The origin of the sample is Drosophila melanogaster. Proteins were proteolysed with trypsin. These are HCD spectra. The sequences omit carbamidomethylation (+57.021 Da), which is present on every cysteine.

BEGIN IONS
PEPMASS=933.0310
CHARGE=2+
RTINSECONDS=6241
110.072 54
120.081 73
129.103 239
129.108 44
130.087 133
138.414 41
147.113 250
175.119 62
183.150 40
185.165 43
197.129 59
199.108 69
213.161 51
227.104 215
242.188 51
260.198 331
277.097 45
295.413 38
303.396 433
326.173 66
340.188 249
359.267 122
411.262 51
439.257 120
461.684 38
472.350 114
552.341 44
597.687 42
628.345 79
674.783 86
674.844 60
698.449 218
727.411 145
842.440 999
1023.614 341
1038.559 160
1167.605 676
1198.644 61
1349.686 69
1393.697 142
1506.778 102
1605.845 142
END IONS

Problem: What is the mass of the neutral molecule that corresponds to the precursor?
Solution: First m/z − 1.00728, then × 2: 1864.047 Da.

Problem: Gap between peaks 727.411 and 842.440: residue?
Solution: The two peaks differ by 115.029; this matches aspartate (D), residue mass 115.027.

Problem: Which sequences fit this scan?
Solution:
- TREAAVVDPVEPELVIK, probability 0.99

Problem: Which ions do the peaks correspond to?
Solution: 129.10 [y1-H2O], 130.09 [y1-NH3], 147.11 [y1], 185.17 [int LV-CO], 197.13 [int PV], 199.11 [int EP-CO], 213.16 [int LV], 227.10 [int EP], 242.19 [y2-H2O], 260.20 [y2], 326.17 [int PVE], 340.19 [int PEL], 359.27 [y3], 439.26 [int PELV], 472.35 [y4], 552.34 [int PELVI], 628.35 [b6], 698.45 [y6], 727.41 [b7], 842.44 [b8], 1023.61 [y9], 1038.56 [b10], 1167.61 [b11], 1393.70 [b13], 1506.78 [b14], 1605.85 [b15]

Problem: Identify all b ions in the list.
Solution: b6, b7, b8, b10, b11, b13, b14 and b15.

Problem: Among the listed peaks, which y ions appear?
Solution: y1, y2, y3, y4, y6 and y9.